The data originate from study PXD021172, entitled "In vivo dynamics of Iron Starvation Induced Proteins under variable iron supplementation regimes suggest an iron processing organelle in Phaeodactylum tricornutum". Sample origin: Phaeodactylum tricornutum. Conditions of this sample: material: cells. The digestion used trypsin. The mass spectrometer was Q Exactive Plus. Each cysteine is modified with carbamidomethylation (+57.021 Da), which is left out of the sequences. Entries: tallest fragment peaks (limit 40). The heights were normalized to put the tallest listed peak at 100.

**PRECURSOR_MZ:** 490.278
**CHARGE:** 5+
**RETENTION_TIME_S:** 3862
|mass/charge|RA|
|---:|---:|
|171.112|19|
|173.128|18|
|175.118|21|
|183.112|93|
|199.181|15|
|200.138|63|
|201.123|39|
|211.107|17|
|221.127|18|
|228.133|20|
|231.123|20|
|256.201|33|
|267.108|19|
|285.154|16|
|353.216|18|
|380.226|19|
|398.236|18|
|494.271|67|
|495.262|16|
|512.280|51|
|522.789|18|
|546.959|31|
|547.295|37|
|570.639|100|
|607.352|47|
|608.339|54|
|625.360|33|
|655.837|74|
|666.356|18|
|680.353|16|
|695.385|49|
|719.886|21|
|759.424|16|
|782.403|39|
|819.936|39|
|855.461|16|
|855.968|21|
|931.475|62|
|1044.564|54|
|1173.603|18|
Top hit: QVGLNLIASLKHELGDLDRVEK [99%]
Formula: C107H183N31O34; Matched intensity: 82%; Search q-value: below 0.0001; Source protein: Endoribonuclease L-PSP/chorismate mutase-like domain-containing protein (PTTT1_LOCUS18517, A0A8J9T444); Location: 96-117; Protein's organism: Phaeodactylum tricornutum
Peak identities:
- y15+++, 570.64
- int SL-H2O, 183.11
- y11++, 655.84
- b5-H2O, 494.27
- a2, 200.14
- y8, 931.48
- y16+++, 608.34
- y9, 1044.56
- b5, 512.28
- b6-H2O, 607.35
- y14++, 819.94
- int SL, 201.12
- y14+++ isotope, 547.30
- b6, 625.36
- y14+++, 546.96
- y12++, 719.89
- y15++ isotope, 855.97
- b2, 228.13
- int HE, 267.11
- y6++, 380.23
- int GL, 171.11
- b4, 398.24
- int SL-CO, 173.13
- y10, 1173.60
- y9++, 522.79
- b2-NH3, 211.11
- y15++, 855.46
- b5-NH3, 495.26
- b3, 285.15
- y6, 759.42